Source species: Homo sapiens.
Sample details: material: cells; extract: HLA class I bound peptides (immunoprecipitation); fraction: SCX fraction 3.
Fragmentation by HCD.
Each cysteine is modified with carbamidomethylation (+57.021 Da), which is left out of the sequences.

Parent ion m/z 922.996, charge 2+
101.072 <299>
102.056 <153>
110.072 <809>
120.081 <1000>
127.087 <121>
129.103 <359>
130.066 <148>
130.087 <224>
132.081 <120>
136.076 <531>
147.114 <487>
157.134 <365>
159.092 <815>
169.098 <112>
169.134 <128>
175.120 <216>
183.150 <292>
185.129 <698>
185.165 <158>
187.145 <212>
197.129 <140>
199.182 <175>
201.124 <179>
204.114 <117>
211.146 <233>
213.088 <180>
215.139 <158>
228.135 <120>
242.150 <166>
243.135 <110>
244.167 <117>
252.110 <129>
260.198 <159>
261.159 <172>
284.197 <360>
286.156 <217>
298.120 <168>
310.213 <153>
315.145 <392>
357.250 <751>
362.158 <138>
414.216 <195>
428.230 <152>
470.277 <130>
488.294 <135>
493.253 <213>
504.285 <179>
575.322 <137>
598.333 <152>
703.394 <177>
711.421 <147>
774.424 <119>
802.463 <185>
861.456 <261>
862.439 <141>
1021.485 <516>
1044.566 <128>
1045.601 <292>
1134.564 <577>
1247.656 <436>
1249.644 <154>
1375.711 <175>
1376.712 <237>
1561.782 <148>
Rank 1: AIVWQLLCSAQSMPIK
Probability correct: 0.99
Modified residues: only the fixed ones
Molecular formula: C83H137N21O22S2
Calculated monoisotopic mass: 1843.9688 Da
Bonds covered: 14 of 15
From protein: Ecotropic viral integration site 5 protein homolog (EVI5, O60447)
Species: Homo sapiens
Observed mass: 1843.977 Da
Order not fixed by the main ion series: A1-I2
Marked peaks: y1 147.114 | y2 260.198 | y3 357.250 | y4 488.294 | y5 575.322 | y6 703.394 | y7 774.424 | y8 861.456 | y9 1021.485 | y10 1134.564 | y11 1247.656 | y12 1375.711 | y13 1561.782 | b2 185.129 | b3 284.197 | b4 470.277 | b5 598.333 | b6 711.421 | y1-H2O 129.103 | y1-NH3 130.087 | a2 157.134 | int PI-CO 183.150 | int PI 211.146 | int QL 242.150 | int VW 286.156 | int WQ 315.145 | int VWQ 414.216 | int WQL 428.230 | imm Q 101.072 | imm W 159.092 | y12 isotope 1376.712